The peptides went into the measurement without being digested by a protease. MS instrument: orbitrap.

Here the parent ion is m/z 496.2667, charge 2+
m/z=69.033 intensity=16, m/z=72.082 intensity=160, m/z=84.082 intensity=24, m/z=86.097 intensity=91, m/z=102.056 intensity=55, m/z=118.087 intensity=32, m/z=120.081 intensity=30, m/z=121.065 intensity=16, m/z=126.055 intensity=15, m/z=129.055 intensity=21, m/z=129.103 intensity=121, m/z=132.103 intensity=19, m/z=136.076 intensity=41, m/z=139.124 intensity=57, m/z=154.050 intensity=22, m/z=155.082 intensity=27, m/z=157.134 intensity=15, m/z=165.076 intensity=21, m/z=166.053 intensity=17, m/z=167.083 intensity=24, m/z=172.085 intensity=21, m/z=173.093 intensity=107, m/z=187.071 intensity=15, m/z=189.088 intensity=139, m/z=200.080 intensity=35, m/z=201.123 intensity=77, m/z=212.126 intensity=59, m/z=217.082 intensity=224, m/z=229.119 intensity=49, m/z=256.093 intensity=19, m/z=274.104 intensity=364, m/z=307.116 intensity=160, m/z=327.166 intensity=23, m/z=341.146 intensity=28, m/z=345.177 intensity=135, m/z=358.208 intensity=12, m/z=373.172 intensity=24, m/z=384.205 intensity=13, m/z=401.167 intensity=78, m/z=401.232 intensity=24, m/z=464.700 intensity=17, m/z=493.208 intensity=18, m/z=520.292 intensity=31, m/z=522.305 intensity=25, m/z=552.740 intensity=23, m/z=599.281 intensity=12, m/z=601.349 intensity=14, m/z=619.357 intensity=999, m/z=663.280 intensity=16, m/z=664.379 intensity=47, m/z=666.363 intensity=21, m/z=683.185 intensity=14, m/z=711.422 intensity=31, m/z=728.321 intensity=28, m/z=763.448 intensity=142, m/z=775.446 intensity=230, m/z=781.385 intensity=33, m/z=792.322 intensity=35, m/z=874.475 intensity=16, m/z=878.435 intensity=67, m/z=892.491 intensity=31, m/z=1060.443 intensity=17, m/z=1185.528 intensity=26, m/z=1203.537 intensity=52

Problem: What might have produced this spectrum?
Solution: SEGVPFRTV
Probability: 99%
Other candidates: none

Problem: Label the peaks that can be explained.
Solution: 72.08 -> imm V, 102.06 -> imm E, 118.09 -> y1, 120.08 -> imm F, 187.07 -> int EG, 189.09 -> a2, 201.12 -> y2-H2O, 217.08 -> b2, 256.09 -> b3-H2O, 274.10 -> b3, 345.18 -> a4, 358.21 -> y3-NH3, 373.17 -> b4, 401.23 -> int PFR, 522.31 -> y4, 599.28 -> b6-H2O, 601.35 -> y5-H2O, 619.36 -> y5, 775.45 -> y7
Likely co-fragmented peptide: VEVGRVAYV [z=2] - 229.12 -> b2, 664.38 -> y6, 763.45 -> y7, 874.48 -> b8, 892.49 -> y8